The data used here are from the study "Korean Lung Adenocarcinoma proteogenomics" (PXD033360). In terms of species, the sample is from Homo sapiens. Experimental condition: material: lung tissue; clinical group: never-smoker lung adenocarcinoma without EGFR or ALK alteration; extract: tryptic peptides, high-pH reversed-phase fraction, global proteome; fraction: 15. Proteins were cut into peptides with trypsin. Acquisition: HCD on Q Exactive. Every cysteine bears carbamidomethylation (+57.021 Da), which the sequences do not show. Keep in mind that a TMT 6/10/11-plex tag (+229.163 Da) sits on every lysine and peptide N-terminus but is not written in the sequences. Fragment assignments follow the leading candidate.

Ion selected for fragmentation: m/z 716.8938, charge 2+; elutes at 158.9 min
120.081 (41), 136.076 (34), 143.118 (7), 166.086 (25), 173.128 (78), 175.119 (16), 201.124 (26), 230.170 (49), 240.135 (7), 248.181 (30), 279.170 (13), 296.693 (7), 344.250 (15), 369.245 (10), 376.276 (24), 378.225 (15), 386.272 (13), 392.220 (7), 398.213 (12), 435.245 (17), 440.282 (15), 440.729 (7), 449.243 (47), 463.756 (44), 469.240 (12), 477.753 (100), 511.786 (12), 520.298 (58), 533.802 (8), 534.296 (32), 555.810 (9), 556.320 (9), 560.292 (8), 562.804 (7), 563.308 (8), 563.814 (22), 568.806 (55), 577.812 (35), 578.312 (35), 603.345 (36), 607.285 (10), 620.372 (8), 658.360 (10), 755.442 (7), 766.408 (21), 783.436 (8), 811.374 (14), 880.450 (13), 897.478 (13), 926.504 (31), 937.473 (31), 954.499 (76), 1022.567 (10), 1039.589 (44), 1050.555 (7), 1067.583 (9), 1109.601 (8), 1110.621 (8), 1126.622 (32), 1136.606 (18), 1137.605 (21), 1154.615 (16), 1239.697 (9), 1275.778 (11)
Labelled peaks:
| m/z | ion |
|---|---|
| 166.086 | y1 +F |
| 279.170 | y2 +L |
| 386.272 | b1 +R |
| 620.372 | b3 +AY |
| 783.436 | b4 +Y |
| 897.478 | b5 +N |
| 449.243 | b5++ |
| 954.499 | b6 +G |
| 477.753 | b6++ |
| 1067.583 | b7 +I |
| 534.296 | b7++ |
| 1154.615 | b8 +S |
| 577.812 | b8++ |
| 440.282 | b2-NH3 |
| 603.345 | b3-NH3 |
| 766.408 | b4-NH3 |
| 880.450 | b5-NH3 |
| 440.729 | b5-NH3++ |
| 937.473 | b6-NH3 |
| 469.240 | b6-NH3++ |
| 1050.555 | b7-NH3 |
| 1136.606 | b8-H2O |
| 568.806 | b8-H2O++ |
| 755.442 | a4 |
| 926.504 | a6 |
| 1039.589 | a7 |
| 1126.622 | a8 |
| 173.128 | internal IS-CO |
| 201.124 | internal IS |
| 120.081 | Imm-F |
| 136.076 | Imm-Y |
| 230.170 | tag ion |
| 578.312 | b8++ isotope |
| 1137.605 | b8-H2O isotope |
Call: RAYYNGISLF [99%]
Modified residues: only the fixed ones | Calculated mass: 1431.7713 Da | Precursor error: +1.2 ppm | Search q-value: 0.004 | Protein: Biglycan (BGN, P21810) | Location: 329-338 | Taxon: Homo sapiens | Observed mass: 1431.773 Da